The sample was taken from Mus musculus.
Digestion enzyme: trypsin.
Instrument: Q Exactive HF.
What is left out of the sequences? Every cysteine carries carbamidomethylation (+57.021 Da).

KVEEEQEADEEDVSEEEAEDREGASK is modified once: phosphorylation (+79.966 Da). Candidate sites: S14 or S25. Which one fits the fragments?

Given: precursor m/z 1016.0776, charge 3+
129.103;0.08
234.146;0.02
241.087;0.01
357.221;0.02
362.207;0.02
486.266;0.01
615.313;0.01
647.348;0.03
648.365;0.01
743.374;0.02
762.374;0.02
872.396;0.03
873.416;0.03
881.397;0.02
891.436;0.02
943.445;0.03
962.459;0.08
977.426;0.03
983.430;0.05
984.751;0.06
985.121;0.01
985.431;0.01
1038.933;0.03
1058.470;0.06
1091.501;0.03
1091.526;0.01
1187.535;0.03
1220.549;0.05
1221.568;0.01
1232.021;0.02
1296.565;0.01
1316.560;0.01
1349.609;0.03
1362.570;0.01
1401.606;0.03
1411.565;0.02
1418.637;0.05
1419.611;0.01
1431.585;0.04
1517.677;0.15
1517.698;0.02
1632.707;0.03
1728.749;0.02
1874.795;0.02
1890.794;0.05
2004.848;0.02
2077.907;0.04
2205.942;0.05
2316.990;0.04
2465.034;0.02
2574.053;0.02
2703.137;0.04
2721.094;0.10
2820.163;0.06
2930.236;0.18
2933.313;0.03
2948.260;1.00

The modified site is S14, giving KVEEEQEADEEDVS(+79.97)EEEAEDREGASK. Fits S14, not S25: y9 at 962.459, y10 at 1091.501 and y11 at 1220.549.

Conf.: firm, 99%
Labelled peaks: {"y1-H2O": 129.103, "y2": 234.146, "b3": 357.221, "y4": 362.207, "b4": 486.266, "y6": 647.348, "y7": 762.374, "b7": 872.396, "y8-H2O": 873.416, "b8": 943.445, "y9": 962.459, "precursor-H3PO4^3": 983.430, "y19-H3PO4^2": 1038.933, "b9": 1058.470, "y10": 1091.501, "y11": 1220.549, "y22-H3PO4^2": 1232.021, "b11": 1316.560, "b12": 1431.585, "y14-H3PO4": 1517.677, "y15-H3PO4": 1632.707, "y17-H3PO4": 1890.794, "y24-H3PO4": 2721.094, "y25-H3PO4": 2820.163}